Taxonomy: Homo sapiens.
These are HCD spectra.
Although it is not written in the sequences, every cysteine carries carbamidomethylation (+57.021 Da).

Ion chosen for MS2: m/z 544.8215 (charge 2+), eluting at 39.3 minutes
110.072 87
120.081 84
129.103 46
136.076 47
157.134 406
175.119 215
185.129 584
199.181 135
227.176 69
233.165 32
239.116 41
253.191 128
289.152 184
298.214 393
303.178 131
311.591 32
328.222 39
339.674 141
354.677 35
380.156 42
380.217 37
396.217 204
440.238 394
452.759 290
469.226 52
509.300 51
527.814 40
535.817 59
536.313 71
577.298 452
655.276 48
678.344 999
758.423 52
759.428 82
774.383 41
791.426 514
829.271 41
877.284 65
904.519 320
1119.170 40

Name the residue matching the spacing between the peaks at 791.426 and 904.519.
The observed gap, 113.093, agrees with the residue mass of leucine or isoleucine (L/I), 113.084.

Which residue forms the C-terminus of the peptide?
The residue is arginine (R).

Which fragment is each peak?
175.119 [y1]; 303.178 [y2]; 440.238 [y3]; 577.298 [y4]; 289.152 [y4^2+]; 678.344 [y5]; 339.674 [y5^2+]; 791.426 [y6]; 396.217 [y6^2+]; 904.519 [y7]; 452.759 [y7^2+]; 509.300 [y8^2+]; 185.129 [b2]; 298.214 [b3]; 157.134 [a2]; 535.817 [parent-H2O^2+]; 536.313 [parent-NH3^2+]; 199.181 [LL-CO internal]; 227.176 [LL internal]; 239.116 [TH internal]; 328.222 [LLT internal]; 110.072 [immonium H]

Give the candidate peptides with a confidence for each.
ALLLTHHQR
Certainty: almost certain, 99%
Other candidates: none

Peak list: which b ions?
b2 and b3.

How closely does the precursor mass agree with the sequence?
theoretical_mz=544.8198; error=+3.1 ppm.

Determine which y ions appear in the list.
y1, y2, y3, y4, y5, y6, y7 and y8.

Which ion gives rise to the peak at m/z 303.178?
mz=303.178; ion=y2; description=the last 2 residues (QR), charge 1+